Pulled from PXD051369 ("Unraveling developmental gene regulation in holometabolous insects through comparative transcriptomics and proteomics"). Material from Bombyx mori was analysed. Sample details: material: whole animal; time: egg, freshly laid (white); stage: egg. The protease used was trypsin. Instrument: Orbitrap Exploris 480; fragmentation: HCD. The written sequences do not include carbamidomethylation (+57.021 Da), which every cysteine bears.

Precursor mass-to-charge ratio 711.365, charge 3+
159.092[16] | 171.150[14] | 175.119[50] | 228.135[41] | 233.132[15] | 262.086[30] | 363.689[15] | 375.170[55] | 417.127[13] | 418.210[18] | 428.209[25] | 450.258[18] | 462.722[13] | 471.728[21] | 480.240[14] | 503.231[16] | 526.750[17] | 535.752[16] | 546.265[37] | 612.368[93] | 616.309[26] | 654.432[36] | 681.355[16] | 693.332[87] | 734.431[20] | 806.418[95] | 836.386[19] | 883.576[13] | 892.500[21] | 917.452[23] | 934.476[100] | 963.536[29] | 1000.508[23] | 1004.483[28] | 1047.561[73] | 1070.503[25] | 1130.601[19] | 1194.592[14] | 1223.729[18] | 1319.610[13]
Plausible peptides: {"RGHVFEESQVAGTPMFIVK": "90%"}
Modified residues: none
Calculated monoisotopic mass: 2131.0884 Da
Share of listed intensity explained: 18%
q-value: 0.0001
Precursor neutral mass: 2131.073 Da
What each peak is: 963.54 [y9] | 428.21 [b7^2] | 1070.50 [b9] | 892.50 [y8] | 471.73 [b8^2] | 734.43 [y6] | 450.26 [b4] | 526.75 [b9-H2O^2] | 535.75 [b9^2] | 363.69 [b6^2] | 462.72 [b8-H2O^2]
Probable co-eluting peptide: INM[Oxidation]LQLFQQDR, charge 2, m/z 711.37; its peaks: 175.12 [y1] | 228.14 [b2] | 375.17 [b3] | 546.27 [y4] | 693.33 [y5] | 806.42 [y6] | 934.48 [y7] | 1047.56 [y8] | 1194.59 [y9]